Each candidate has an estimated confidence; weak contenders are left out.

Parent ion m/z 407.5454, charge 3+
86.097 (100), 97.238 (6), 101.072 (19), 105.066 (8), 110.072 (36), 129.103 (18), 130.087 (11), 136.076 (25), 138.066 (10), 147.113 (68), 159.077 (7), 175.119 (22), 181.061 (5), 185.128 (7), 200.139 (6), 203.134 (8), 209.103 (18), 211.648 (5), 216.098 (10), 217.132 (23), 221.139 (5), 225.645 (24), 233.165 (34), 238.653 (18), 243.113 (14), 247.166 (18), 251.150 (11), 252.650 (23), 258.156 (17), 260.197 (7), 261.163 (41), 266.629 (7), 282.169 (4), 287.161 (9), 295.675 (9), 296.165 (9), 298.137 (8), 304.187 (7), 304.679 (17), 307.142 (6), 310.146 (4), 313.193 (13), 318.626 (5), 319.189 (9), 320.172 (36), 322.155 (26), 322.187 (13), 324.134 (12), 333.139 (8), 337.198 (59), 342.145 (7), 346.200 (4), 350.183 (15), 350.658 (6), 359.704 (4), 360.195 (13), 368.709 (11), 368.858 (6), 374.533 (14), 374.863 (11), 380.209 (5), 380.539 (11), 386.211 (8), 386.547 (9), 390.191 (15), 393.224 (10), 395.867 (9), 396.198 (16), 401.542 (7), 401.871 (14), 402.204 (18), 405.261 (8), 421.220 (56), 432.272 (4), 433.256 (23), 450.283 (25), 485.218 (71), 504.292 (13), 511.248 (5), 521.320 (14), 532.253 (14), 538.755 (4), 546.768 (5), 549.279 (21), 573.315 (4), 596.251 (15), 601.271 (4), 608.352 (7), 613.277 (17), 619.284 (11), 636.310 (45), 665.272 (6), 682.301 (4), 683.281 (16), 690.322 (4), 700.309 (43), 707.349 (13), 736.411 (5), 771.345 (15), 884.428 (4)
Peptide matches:
1) KAHLASQYM(ox)R (prob. 0.99)
Modified residues: oxidation on M9
Elemental formula: C52H85N17O15S
Calculated monoisotopic mass: 1219.6132 Da
Protein match: Polyadenylate-binding protein (pAbp, P21187)
Species: Drosophila melanogaster
Order not fixed by the main ion series: none
Explained peaks: imm(L/I) 86.097, y3 485.218, b3 337.198, y3-CH4SO 421.220, y5-CH4SO 636.310, y5 700.309, b5++ 261.163, imm(H) 110.072, b3-NH3 320.172, y2 322.155, b4 450.283, imm(Y) 136.076, b4++ 225.645, b5-NH3++ 252.650, b4-NH3++ 217.132, b4-NH3 433.256, y1 175.119, y4-CH4SO 549.279, imm(Q) 101.072, int. AH 209.103, precursor-NH3+++ 13C 402.204, b6++ 304.679, y2-CH4SO 258.156, y4 613.277, y5-NH3 683.281, y4-NH3 596.251, y6 771.345, y3++ 243.113, b5 521.320, precursor-NH3+++ 401.871, int. AHL 322.187, b5-NH3 504.292, y6-CH4SO 707.349, b7-NH3++ 360.195, int. HL 251.150, b7++ 368.709, int. SQ 216.098, int. AHLA 393.224, b3-H2O 319.189, b6-NH3++ 296.165, b6-H2O++ 295.675, precursor-CH4SO+++ 13C 386.547, precursor-CH4SO+++ 386.211, precursor-H2O+++ 401.542, int. LA 185.128, b6 608.352, int. AS 159.077, y5-NH3++ 342.145, b2 200.139, y4++ 307.142, y5++ 350.658, y9++ 546.768, y8++ 511.248, b7 736.411, b4-H2O 432.272, b7-H2O++ 359.704, y7 884.428, y5-H2O 682.301

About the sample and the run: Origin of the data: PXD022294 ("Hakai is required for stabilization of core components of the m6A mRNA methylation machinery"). This sample is of Drosophila melanogaster origin. Conditions of this sample: strain: S2R+; material: cells; silac mix: Hakai knockdown (heavy) vs lacZ control knockdown (light), forward. The peptides result from digestion with trypsin. Spectra were acquired by HCD fragmentation; the instrument was Q Exactive Plus.